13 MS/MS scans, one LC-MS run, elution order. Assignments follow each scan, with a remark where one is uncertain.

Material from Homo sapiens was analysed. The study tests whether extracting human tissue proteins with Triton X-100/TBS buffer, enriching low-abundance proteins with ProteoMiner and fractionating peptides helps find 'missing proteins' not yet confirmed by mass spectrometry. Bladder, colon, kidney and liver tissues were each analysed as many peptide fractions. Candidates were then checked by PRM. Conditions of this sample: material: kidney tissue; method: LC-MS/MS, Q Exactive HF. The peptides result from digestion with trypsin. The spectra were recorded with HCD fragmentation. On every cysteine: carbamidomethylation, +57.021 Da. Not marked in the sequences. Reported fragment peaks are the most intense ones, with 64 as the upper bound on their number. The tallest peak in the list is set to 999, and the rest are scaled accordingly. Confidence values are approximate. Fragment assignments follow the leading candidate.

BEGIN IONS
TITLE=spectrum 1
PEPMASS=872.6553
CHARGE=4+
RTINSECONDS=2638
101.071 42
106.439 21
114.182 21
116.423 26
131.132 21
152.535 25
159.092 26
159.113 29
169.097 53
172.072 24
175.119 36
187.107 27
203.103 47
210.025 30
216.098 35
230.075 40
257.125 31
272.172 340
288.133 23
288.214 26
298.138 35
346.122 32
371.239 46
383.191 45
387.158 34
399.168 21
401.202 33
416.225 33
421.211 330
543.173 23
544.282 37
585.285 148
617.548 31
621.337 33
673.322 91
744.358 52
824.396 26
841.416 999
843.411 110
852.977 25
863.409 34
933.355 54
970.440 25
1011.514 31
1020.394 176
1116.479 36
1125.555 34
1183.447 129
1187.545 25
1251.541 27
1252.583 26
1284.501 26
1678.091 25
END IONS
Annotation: y1 +R 175.12; y2 +P 272.17; y4 +GS 416.23; y5 +Q 544.28; y6 +E 673.32; y7 +A 744.36; y8 +P 841.42; y8++ 421.21; y10 +GL 1011.51; y11 +N 1125.56; b2 +VS 187.11; b10 1116.48; y8-NH3 824.40; b2-H2O 169.10; b3-H2O 298.14; a2 159.11; NG internal 172.07; SQ internal 216.10; QQ internal 257.13; SEE internal 346.12; imm Q 101.07; imm W 159.09
Candidate peptides:
  VSEEAESQQQWDTSKGEQVSQNGLPAEQGSPR as its M+1 isotope | fairly confident
Organism: Homo sapiens

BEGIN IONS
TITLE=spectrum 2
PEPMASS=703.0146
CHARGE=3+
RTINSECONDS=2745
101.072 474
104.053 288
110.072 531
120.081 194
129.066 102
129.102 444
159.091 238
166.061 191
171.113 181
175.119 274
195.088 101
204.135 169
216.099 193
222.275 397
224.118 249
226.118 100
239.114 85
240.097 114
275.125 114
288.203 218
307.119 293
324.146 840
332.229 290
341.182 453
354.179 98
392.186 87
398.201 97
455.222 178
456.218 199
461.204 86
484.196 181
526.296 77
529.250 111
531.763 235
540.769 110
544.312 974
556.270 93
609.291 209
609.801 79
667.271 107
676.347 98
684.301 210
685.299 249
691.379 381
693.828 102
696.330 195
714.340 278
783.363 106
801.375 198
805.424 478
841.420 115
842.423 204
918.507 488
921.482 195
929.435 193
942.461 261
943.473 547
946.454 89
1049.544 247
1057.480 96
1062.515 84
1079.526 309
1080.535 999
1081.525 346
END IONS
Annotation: y2 +GK 204.14; y3 +K 332.23; y5 +PD 544.31; y6 +F 691.38; y7 +N 805.42; y8 +L 918.51; y9 +M 1049.54; b4 455.22; b5 +T 556.27; b7 +SA 714.34; b8 +S 801.38; b9 +Q 929.44; b10 +Q 1057.48; y1-H2O 129.10; y5-H2O 526.30; b7-H2O 696.33; b8-H2O 783.36; a2 171.11; PDK internal 341.18; PQQ internal 354.18; PDKG internal 398.20; imm Q 101.07; imm M 104.05; imm F 120.08
Candidate peptides:
  TPQQTSASQQMLNFPDKGK as its M+1 isotope | fairly confident
Organism: Homo sapiens

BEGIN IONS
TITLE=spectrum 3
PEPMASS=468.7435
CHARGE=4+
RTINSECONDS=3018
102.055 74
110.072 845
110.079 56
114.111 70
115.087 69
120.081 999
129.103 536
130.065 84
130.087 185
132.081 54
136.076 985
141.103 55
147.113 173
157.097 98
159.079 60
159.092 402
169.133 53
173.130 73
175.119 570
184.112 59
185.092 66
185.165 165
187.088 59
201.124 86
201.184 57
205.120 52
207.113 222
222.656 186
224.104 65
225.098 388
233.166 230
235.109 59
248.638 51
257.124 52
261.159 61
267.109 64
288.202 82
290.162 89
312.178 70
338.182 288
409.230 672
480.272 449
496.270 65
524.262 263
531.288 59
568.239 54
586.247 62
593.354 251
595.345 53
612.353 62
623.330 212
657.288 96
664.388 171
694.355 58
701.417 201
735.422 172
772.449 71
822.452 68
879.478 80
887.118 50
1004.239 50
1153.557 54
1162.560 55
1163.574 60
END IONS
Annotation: y1 +R 175.12; y2 +H 312.18; y3 +P 409.23; y3++ 205.12; y4 +A 480.27; y5 +L 593.35; y6 +A 664.39; y7 +A 735.42; y8 +S 822.45; y9 +G 879.48; b2 +HS 225.10; b3 +L 338.18; b4 +W 524.26; b5 +V 623.33; a4 496.27; PS-CO internal 157.10; SL-CO internal 173.13; PS internal 185.09; SL internal 201.12; imm E 102.06; imm H 110.07; imm W 159.09
Candidate peptides:
  HSLWVPSGEGSAALAPHR | confident
Organism: Homo sapiens

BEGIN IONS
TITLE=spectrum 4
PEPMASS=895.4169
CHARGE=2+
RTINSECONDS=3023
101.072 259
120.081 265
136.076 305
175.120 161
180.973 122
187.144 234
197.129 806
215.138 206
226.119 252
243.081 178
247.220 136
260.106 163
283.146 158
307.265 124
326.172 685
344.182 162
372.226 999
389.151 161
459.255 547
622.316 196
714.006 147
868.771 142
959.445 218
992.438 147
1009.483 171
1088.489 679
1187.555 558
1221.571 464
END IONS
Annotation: y3 +PQK 372.23; y4 +S 459.26; y5 +Y 622.32; y8 +SSY 959.45; y9 +E 1088.49; y10 +V 1187.56; b2 +LT 215.14; b3 +E 344.18; b2-H2O 197.13; b3-H2O 326.17; a2 187.14; PQ internal 226.12; MQ internal 260.11; EMQ internal 389.15; imm Q 101.07; imm Y 136.08
Candidate peptides:
  LTEMQVESSYYSPQK | confident
Organism: Homo sapiens

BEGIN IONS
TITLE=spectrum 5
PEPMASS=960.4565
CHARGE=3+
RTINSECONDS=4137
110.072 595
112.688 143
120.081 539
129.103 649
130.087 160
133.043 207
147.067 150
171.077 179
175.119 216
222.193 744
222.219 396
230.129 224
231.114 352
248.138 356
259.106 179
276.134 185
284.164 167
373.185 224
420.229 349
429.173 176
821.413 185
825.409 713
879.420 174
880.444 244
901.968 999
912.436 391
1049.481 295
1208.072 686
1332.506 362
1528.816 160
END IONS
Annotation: y7 825.41; y8 +S 912.44; y9 +H 1049.48; y14++ 821.41; y20++ 1208.07; b2 +QF 276.13; y1-H2O 129.10; y1-NH3 130.09; b2-NH3 259.11; a2 248.14; PFQ internal 373.19; imm H 110.07; imm F 120.08; imm C(cam) 133.04
Candidate peptides:
  QFSTPFQLQCHLENVHSPYESTTK as its M+1 isotope | fairly confident
Organism: Homo sapiens

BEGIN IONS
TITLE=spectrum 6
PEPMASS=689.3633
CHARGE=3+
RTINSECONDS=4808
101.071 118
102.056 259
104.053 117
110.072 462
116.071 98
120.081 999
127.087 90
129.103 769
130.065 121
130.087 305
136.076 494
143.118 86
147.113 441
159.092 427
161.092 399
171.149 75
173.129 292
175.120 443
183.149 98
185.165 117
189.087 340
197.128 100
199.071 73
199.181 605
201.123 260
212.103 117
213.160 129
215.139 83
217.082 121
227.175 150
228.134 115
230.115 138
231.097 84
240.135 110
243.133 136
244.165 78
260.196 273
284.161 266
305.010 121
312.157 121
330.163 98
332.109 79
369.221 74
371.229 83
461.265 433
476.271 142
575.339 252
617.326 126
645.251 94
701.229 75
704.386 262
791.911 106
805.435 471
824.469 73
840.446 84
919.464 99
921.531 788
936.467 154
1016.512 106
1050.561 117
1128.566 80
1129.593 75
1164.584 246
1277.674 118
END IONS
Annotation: y1 +K 147.11; y2 +L 260.20; y4 +SE 476.27; y5 +V 575.34; y6 +E 704.39; y7 +T 805.44; y8 +M 936.47; y10 +DL 1164.58; y11 +L 1277.67; b2 +TS 189.09; b9 1016.51; b10 +L 1129.59; y1-H2O 129.10; y1-NH3 130.09; y3-H2O 371.23; b3-H2O 284.16; a2 161.09; SLE-H2O internal 312.16; SLE internal 330.16; imm Q 101.07; imm E 102.06; imm M 104.05
Candidate peptides:
  TSLETQKLDLMTEVSELK as its M+1 isotope | fairly confident
Organism: Homo sapiens

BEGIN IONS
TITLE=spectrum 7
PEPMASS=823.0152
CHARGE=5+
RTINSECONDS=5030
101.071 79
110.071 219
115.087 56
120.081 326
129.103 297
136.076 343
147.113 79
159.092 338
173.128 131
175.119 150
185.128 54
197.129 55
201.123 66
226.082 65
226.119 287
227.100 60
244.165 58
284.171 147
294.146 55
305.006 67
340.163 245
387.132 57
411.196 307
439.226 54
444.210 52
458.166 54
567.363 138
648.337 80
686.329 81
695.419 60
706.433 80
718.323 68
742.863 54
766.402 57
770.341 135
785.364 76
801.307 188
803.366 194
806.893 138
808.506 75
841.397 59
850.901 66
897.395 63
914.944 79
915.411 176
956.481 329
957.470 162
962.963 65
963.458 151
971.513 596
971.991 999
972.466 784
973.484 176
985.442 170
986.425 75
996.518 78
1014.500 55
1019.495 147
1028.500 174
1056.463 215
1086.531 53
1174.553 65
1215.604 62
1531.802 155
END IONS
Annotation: y1 +K 147.11; y2 +H 284.17; y5 +GLI 567.36; y6 +Q 695.42; y7 +L 808.51; y12 1531.80; y12++ 766.40; y16++ 971.99; y16+++ 648.34; b7 803.37; b10 +KDQ 1174.55; b14++ 806.89; b16++ +SE 914.94; b18++ +NL 1028.50; y1-H2O 129.10; b7-H2O 785.36; b15-H2O++ 841.40; b17-H2O++ 962.96; b17-NH3++ 963.46; b18-H2O++ 1019.50; PQN internal 340.16; PQNV internal 439.23; SENL internal 444.21; imm Q 101.07; imm H 110.07; imm Y 136.08; imm W 159.09
Candidate peptides:
  STDKEEIKDQPQNVSENLLPQN[Deamidated]APNYWYLQGLIHK | tentative
  STDKEEIKDQPQNVSENLLPQ[Deamidated]NAPNYWYLQGLIHK | doubtful
Positional isomers that this scan does not fully resolve.
Organism: Homo sapiens

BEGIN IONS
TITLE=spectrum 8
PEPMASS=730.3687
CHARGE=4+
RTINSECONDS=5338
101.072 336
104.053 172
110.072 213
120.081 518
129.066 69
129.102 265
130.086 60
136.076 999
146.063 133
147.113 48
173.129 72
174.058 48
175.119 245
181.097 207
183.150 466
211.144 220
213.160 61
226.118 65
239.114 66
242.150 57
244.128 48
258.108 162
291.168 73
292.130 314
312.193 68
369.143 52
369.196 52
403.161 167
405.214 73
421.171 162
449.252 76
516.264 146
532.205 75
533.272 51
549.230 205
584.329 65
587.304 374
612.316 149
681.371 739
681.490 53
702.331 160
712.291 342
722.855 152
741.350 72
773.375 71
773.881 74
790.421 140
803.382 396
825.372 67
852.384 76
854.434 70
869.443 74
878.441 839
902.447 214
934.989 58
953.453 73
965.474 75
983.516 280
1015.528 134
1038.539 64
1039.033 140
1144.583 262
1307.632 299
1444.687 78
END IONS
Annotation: y1 +R 175.12; y3 +GH 369.20; y4 +F 516.26; y5 +A 587.30; y6 +D 702.33; y7 +T 803.38; y8 +V 902.45; y9 +L 1015.53; y10 +E 1144.58; y11 +Y 1307.63; y12 +H 1444.69; y12++ 722.86; y13++ +T 773.38; y15++ +PL 878.44; y16++ +L 934.99; y17++ +P 983.52; b2 +YQ 292.13; b3 +Q[Deamidated] 421.17; b4 +Q 549.23; b5 +Y 712.29; b6 +L 825.37; b7 +Q 953.45; y15-H2O++ 869.44; y18-H2O++ 1038.54; y18-NH3++ 1039.03; b3-H2O 403.16; b4-NH3 532.21; PL-CO internal 183.15; PL internal 211.14; LV internal 213.16; QP internal 226.12; TH internal 239.11; LQ internal 242.15; QQ[Deamidated] internal 258.11; PLT internal 312.19; QYL internal 405.21; PLTH internal 449.25; QYLQ internal 533.27; PLTHY internal 612.32; imm Q 101.07; imm H 110.07; imm F 120.08; imm Y 136.08; y13++ iso1 773.88
Candidate peptides:
  YQQ[Deamidated]QYLQPLPLTHYELVTDAFGHR | fairly confident
  YQQQ[Deamidated]YLQPLPLTHYELVTDAFGHR | doubtful
Positional isomers that this scan does not fully resolve.
Organism: Homo sapiens

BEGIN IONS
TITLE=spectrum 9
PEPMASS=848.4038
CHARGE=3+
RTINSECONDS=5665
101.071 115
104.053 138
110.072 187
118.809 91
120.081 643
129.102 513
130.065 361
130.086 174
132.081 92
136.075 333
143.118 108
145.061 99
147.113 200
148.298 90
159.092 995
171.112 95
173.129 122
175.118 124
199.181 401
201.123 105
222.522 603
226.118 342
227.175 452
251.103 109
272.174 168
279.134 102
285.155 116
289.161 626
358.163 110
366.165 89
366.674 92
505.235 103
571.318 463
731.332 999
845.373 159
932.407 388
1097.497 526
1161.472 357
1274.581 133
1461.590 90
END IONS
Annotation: y1 +R 175.12; y2 +N 289.16; y4 +TD 505.24; y6 +PE 731.33; y6++ 366.17; y7 +N 845.37; y8 +S 932.41; y10 +ND 1161.47; b2 +IL 227.18; a2 199.18; LS-CO internal 173.13; LS internal 201.12; PQ internal 226.12; imm Q 101.07; imm M 104.05; imm W 159.09
Candidate peptides:
  ILLSNPQMWWLNDSNPETDNR | fairly confident
Organism: Homo sapiens

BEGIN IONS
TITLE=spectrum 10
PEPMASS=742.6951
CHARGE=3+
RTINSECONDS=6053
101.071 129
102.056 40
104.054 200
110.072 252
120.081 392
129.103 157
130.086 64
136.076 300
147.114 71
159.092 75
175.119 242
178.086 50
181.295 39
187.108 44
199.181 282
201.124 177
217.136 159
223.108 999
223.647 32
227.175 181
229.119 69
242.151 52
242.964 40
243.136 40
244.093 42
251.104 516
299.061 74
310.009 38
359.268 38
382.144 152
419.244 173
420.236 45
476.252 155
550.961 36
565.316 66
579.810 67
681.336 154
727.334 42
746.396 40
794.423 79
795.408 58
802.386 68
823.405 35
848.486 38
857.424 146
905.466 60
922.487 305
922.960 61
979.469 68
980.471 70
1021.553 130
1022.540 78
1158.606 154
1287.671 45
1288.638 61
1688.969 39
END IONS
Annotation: y1 +R 175.12; y3 +LM 419.24; y5 +FD 681.34; y6 +L 794.42; y7 +Q 922.49; y8 +V 1021.55; y9 +H 1158.61; y9++ 579.81; y10 +E 1287.67; b2 +SY 251.10; b3 +M 382.14; y7-NH3 905.47; y14-NH3++ 857.42; y16-NH3++ 979.47; a2 223.11; SL internal 201.12; DL internal 229.12; LQ internal 242.15; LE internal 243.14; QD internal 244.09; imm Q 101.07; imm E 102.06; imm M 104.05; imm H 110.07; imm F 120.08; imm Y 136.08
Candidate peptides:
  SYMLQDSLEHVQLFDLMR as its M+1 isotope | leaning
  SYMLQ[Deamidated]DSLEHVQLFDLMR | doubtful
The 1 Da shift has two readings: isotope or deamidation.
Organism: Homo sapiens

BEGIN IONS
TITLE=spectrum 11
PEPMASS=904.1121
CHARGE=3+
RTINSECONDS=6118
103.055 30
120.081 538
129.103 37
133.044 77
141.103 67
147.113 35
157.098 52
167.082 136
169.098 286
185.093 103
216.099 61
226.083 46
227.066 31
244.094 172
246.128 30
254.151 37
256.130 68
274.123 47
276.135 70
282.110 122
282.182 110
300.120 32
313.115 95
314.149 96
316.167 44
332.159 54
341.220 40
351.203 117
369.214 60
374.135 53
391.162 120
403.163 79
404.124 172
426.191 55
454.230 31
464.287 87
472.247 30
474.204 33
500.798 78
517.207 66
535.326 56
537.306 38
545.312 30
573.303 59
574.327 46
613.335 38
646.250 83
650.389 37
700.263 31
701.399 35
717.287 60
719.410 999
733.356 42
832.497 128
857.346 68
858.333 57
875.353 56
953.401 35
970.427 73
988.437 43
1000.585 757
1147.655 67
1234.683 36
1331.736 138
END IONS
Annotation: y1 +K 147.11; y3 +GF 351.20; y4 +L 464.29; y5 +A 535.33; y7 +PS 719.41; y8 +I 832.50; y10 +PA 1000.59; y10++ 500.80; y11 +F 1147.66; y11++ 574.33; y12 +S 1234.68; y13 +P 1331.74; b2 +NE 244.09; b3 +C 404.12; b4 +L 517.21; b5 +E 646.25; b6 +A 717.29; b8 +GT 875.35; b9 +L 988.44; y1-H2O 129.10; y7-H2O 701.40; b2-H2O 226.08; b2-NH3 227.07; b6-NH3 700.26; b8-H2O 857.35; b8-NH3 858.33; b9-H2O 970.43; a2 216.10; PA-CO internal 141.10; PS-CO internal 157.10; PS-H2O internal 167.08; PA internal 169.10; PS internal 185.09; CL-CO internal 246.13; PSA internal 256.13; CL internal 274.12; FQ internal 276.14; DPS-H2O internal 282.11; PAI internal 282.18; DPS internal 300.12; PSF-H2O internal 314.15; FPA internal 316.17; PSF internal 332.16; AIPS internal 369.21; FQD internal 391.16; ECL internal 403.16; CLEA internal 474.20; PAIPSA internal 537.31; PSALGF internal 573.30; PSFPAI internal 613.34; imm F 120.08; imm C(cam) 133.04
Candidate peptides:
  NECLEAGTLFQDPSFPAIPSALGFK as its M+1 isotope | fairly confident
Organism: Homo sapiens

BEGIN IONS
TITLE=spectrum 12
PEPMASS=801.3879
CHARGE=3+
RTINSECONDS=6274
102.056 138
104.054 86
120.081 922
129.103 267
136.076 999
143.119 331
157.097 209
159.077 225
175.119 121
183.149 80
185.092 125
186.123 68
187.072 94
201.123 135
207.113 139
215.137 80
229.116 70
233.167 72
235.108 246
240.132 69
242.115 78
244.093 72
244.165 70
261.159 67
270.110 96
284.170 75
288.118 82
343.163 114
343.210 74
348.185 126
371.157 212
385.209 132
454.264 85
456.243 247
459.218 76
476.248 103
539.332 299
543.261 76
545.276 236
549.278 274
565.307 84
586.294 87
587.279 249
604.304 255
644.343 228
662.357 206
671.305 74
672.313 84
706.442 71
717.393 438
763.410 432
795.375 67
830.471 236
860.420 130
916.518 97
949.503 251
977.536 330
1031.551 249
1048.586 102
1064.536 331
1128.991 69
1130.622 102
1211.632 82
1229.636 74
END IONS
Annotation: y3 +NSK 348.19; y4 +Q 476.25; y5 +Q 604.30; y6 +L 717.39; y7 +L 830.47; y8 +F 977.54; y9 +A 1048.59; y10 +Y 1211.63; b2 +DA 187.07; b3 +T 288.12; y1-H2O 129.10; y4-NH3 459.22; y5-H2O 586.29; y5-NH3 587.28; y9-NH3 1031.55; b3-H2O 270.11; b4-H2O 371.16; a2 159.08; parent-H2O+++ 795.38; SI internal 201.12; YA-CO internal 207.11; YA internal 235.11; NE internal 244.09; FL internal 261.16; VNE internal 343.16; IVNE internal 456.24; imm E 102.06; imm M 104.05; imm F 120.08; imm Y 136.08
Candidate peptides:
  DATTMESIVNEYAFLLQQNSK | confident
Organism: Homo sapiens

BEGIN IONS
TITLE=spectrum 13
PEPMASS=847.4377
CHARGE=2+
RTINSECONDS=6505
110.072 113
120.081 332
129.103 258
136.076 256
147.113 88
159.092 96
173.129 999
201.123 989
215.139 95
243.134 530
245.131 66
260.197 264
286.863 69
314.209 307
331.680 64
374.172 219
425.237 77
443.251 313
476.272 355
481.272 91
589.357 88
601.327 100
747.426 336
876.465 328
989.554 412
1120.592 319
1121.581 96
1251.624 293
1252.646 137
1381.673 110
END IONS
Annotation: y1 +K 147.11; y2 +I 260.20; y4 +TD 476.27; y5 +L 589.36; y7 +SA 747.43; y8 +E 876.47; y9 +L 989.55; y10 +M 1120.59; y11 +M 1251.62; b2 +SL 201.12; b3 +L 314.21; b4 +E 443.25; y1-H2O 129.10; b4-H2O 425.24; a2 173.13; LT internal 215.14; LE internal 243.13; ML internal 245.13; LEM internal 374.17
Candidate peptides:
  SLLEMMLESALTDIK | confident
Organism: Homo sapiens